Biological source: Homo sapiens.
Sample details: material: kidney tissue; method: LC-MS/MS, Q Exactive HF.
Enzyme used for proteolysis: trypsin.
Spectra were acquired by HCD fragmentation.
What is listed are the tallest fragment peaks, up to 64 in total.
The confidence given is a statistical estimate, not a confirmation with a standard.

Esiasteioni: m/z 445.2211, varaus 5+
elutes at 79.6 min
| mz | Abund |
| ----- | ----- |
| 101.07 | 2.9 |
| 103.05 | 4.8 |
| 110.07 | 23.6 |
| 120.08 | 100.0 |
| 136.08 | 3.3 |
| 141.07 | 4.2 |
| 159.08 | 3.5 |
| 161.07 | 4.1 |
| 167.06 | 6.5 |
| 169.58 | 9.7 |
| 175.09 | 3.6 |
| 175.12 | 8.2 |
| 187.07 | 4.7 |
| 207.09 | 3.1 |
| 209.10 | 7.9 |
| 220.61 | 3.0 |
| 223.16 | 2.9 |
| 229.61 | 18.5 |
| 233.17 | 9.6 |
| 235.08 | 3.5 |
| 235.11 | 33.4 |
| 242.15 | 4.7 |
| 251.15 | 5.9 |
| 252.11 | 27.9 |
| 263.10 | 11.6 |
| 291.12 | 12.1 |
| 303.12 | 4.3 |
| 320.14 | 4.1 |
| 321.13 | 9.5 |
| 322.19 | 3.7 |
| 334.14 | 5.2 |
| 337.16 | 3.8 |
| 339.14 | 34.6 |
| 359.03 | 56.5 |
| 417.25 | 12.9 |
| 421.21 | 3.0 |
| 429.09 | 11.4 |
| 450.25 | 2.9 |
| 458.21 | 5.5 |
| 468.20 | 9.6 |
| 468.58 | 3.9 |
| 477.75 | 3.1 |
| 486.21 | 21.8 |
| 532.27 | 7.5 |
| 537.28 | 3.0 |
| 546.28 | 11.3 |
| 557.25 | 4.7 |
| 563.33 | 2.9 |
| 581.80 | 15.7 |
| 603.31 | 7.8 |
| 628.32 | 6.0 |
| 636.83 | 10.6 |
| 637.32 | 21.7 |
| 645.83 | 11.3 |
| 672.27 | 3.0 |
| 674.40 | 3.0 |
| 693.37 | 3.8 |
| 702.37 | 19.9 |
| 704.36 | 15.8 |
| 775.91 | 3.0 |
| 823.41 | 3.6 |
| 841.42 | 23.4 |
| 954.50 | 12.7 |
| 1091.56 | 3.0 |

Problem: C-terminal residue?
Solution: R, that is, arginine.

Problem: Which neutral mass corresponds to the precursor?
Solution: With 1.00728 as the proton mass, (m/z − 1.00728) × 5 = 2221.069 Da.

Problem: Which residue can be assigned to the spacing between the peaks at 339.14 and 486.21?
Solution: The match is phenylalanine (F): gap 147.07, residue mass 147.07.

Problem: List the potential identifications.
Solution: HNSFADFLQAHLHTADLER [0.99]

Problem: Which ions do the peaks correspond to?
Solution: y1 = 175.12, y3 = 417.25, y4 = 532.27, y5 = 603.31, y6 = 704.36, y7 = 841.42, y7^2 = 421.21, y8 = 954.50, y8^2 = 477.75, y9 = 1091.56, y9^2 = 546.28, y10^2 = 581.80, y11^2 = 645.83, y12^2 = 702.37, y12^3 = 468.58, y13^2 = 775.91, b2 = 252.11, b3 = 339.14, b4 = 486.21, b5 = 557.25, b6 = 672.27, y7-18 = 823.41, y9-18^2 = 537.28, y11-18^2 = 636.83, y11-17^2 = 637.32, y12-18^2 = 693.37, b2-17 = 235.08, b3-18 = 321.13, b3-18^2 = 161.07, b4-18 = 468.20, a4 = 458.21, AD-28 internal = 159.08, AD internal = 187.07, AH internal = 209.10, HL-28 internal = 223.16, SF internal = 235.11, LQ internal = 242.15, HL internal = 251.15, DF internal = 263.10, AHL internal = 322.19, FAD internal = 334.14, QAH internal = 337.16, LQAH internal = 450.25, immonium Q = 101.07, immonium H = 110.07, immonium F = 120.08

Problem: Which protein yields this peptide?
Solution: E3 ubiquitin-protein ligase RNF213 (RNF213, Q63HN8), residues 3293 to 3311.

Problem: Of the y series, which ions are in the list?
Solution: y1, y3, y4, y5, y6, y7, y8, y9, y10, y11, y12 and y13.